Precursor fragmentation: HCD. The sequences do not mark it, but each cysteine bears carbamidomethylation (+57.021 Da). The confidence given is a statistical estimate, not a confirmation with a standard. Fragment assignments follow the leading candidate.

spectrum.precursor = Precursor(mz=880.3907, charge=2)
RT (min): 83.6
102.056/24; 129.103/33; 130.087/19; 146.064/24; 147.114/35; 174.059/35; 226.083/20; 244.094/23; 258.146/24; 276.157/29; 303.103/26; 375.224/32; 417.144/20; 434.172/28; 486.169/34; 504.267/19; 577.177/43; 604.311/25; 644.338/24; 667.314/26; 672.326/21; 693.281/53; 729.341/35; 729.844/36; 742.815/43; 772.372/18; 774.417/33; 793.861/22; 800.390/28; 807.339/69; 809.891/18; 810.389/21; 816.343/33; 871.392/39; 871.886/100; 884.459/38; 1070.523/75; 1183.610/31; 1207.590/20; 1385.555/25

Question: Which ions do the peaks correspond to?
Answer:
y1 +K: 147.114
y2 +E: 276.157
y3 +V: 375.224
y4 +E: 504.267
y7 +SRH: 884.459
y9 +GE: 1070.523
y10 +L: 1183.610
y11^2 +C: 672.326
y12^2 +N: 729.341
y13^2 +E: 793.861
b1 +[Acetyl]-M: 174.059
b2 +E: 303.103
b3 +N: 417.144
b4 +C: 577.177
b11: 1385.555
b11^2: 693.281
b12^2 +V: 742.815
b13^2 +E: 807.339
y1-H2O: 129.103
y1-NH3: 130.087
y2-H2O: 258.146
a1: 146.064
precursor-H2O^2: 871.392
precursor-NH3^2: 871.886
internal EN-H2O: 226.083
internal EN: 244.094
imm(E): 102.056
y12^2+i: 729.844

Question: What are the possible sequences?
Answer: [Acetyl]-MENCLGESRHEVEK
Confidence in the match: 99%